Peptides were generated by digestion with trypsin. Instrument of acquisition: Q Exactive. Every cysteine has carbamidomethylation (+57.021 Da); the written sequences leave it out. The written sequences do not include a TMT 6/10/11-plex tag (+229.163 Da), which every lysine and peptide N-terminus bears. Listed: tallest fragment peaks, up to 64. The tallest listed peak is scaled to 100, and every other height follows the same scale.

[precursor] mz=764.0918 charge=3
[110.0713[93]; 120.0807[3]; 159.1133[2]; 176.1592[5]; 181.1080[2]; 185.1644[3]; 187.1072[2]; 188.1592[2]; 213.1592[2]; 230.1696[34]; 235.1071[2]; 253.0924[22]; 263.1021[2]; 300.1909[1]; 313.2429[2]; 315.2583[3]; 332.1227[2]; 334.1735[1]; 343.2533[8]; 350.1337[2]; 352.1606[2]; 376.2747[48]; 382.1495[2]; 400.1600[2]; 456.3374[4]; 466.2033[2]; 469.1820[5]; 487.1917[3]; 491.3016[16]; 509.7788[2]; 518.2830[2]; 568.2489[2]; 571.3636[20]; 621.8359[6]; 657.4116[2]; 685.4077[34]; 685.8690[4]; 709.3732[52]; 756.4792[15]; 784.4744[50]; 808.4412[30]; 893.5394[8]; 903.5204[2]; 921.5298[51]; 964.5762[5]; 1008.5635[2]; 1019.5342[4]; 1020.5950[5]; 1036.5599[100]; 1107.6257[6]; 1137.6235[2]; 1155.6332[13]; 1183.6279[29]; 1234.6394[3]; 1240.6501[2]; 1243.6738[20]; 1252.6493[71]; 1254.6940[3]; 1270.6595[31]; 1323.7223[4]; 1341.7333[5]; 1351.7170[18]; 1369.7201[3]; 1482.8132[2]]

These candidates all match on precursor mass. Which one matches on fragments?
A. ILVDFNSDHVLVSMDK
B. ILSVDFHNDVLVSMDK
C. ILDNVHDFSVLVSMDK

Best fit: C
A count of matched b and y ions gives 11 for A, 12 for B and 18 for C.

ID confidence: high
Fragment assignments:
- Imm-H, 110.0713
- Imm-F, 120.0807
- internal SV-CO, 159.1133
- internal VL-CO, 185.1644
- internal SV, 187.1072
- internal VL, 213.1592
- cleaved tag, 230.1696
- internal FS, 235.1071
- internal HD, 253.0924
- internal DF, 263.1021
- internal SVL, 300.1909
- a1, 315.2583
- internal DFS-H2O, 332.1227
- internal FSV, 334.1735
- b1, 343.2533
- internal DFS, 350.1337
- internal VHD, 352.1606
- y1, 376.2747
- internal HDF, 400.1600
- b2, 456.3374
- internal DNVH, 466.2033
- internal HDFS, 487.1917
- y2, 491.3016
- b7-H2O++, 509.7788
- b3, 571.3636
- a4, 657.4116
- b4, 685.4077
- y4, 709.3732
- a5, 756.4792
- b5, 784.4744
- y5, 808.4412
- a6, 893.5394
- b6-H2O, 903.5204
- b6, 921.5298
- a7, 1008.5635
- b7-NH3, 1019.5342
- y7, 1020.5950
- b7, 1036.5599
- y8, 1107.6257
- a8, 1155.6332
- b8, 1183.6279
- b9-H2O, 1252.6493
- y9, 1254.6940
- b9, 1270.6595
- a10, 1341.7333
- b10-H2O, 1351.7170
- b10, 1369.7201
- b11, 1482.8132